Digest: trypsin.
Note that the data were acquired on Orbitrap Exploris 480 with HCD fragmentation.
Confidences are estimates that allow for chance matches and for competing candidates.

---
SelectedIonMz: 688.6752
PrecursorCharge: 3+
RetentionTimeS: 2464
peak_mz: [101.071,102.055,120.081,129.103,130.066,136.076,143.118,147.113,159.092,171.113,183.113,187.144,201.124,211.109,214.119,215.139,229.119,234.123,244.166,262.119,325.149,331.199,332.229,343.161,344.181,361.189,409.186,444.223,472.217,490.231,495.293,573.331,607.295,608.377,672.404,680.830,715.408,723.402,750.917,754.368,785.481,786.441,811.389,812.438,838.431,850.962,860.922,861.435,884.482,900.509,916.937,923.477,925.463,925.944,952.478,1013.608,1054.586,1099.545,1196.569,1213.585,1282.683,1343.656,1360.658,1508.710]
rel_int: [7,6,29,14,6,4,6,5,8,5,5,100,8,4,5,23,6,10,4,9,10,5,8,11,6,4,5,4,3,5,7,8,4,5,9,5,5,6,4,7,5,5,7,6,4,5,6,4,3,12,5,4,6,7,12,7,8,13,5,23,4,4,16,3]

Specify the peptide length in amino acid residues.
17 residues in total.

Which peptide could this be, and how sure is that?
{"TIEVNFFNFNDDLYGKK": "very high"}

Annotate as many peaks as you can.
147.113	y(1)
332.229	y(3)
495.293	y(4)
608.377	y(5)
723.402	y(6)
838.431	y(7)
952.478	y(8)
1099.545	y(9)
1213.585	y(10)
607.295	y(10)(2+)
1360.658	y(11)
680.830	y(11)(2+)
754.368	y(12)(2+)
811.389	y(13)(2+)
860.922	y(14)(2+)
215.139	b(2)
344.181	b(3)
129.103	y(1)-H2O
1196.569	y(10)-NH3
916.937	y(15)-NH3(2+)
187.144	a(2)
201.124	EV-CO internal
211.109	EV-H2O internal
214.119	VN internal
229.119	EV internal
234.123	NF-CO internal
262.119	NF internal
325.149	EVN-H2O internal
343.161	EVN internal
361.189	VNF internal
409.186	NFF internal
490.231	EVNF internal
102.055	Imm-E
120.081	Imm-F
136.076	Imm-Y

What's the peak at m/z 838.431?
It is y(7) at m/z 838.431: the last 7 residues (DDLYGKK), charge 1+.

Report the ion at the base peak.
The peak at m/z 187.144 is the ion a(2), which here means the first 2 residues (TI), charge 1+, minus CO.

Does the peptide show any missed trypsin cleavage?
1 altogether: after K16.

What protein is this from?
Riboflavin biosynthesis protein (Celly_1769, F0RBH1, Cellulophaga lytica), residues 254 to 270.